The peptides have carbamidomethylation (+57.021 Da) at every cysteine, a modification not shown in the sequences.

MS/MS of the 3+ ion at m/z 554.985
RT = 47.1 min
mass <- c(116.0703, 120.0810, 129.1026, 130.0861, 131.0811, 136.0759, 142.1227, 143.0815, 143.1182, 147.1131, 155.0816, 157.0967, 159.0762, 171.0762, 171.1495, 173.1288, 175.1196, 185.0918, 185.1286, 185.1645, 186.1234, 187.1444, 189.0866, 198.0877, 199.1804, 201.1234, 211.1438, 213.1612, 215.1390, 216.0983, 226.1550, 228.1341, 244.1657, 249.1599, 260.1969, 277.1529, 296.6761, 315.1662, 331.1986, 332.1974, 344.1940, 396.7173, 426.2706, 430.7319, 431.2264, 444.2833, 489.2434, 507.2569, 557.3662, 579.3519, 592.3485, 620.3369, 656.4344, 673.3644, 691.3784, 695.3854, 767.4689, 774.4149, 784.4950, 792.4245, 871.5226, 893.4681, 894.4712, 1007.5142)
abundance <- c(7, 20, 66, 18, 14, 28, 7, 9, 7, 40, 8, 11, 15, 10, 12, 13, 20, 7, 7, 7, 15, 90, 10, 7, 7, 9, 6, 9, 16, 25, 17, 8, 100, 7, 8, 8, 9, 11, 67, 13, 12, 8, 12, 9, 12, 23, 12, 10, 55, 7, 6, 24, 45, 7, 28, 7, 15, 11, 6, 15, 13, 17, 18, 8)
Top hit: TGGKYLATSQVLLSPK
Assignment confidence: 0.99
Mods: none | Share of listed intensity explained: 74% | Neutral mass: 1661.933 Da
Fragment ions: y1 147.1131, y2 244.1657, y3 331.1986, y4 444.2833, y5 557.3662, y6 656.4344, y7 784.4950, y8 871.5226, b2 159.0762, b3 216.0983, b4 344.1940, b5 507.2569, b6 620.3369, b7 691.3784, b8 792.4245, b8^2 396.7173, b10 1007.5142, y1-H2O 129.1026, y1-NH3 130.0861, y2-H2O 226.1550, y3-H2O^2 157.0967, y4-H2O 426.2706, y7-NH3 767.4689, b3-H2O 198.0877, b5-H2O 489.2434, b7-H2O 673.3644, b8-H2O 774.4149, b9-H2O^2 431.2264, a2 131.0811, a6 592.3485, int TS-H2O 171.0762, int LS-CO 173.1288, int SP 185.0918, int LA 185.1286, int VL-CO 185.1645, int GK 186.1234, int TS 189.0866, int LS 201.1234, int VL 213.1612, int QV 228.1341, int YL-CO 249.1599, int YL 277.1529, int SQV 315.1662, imm. Y 136.0759

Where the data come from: Protease for the digest: trypsin. Acquisition details: instrument Q Exactive, fragmentation HCD.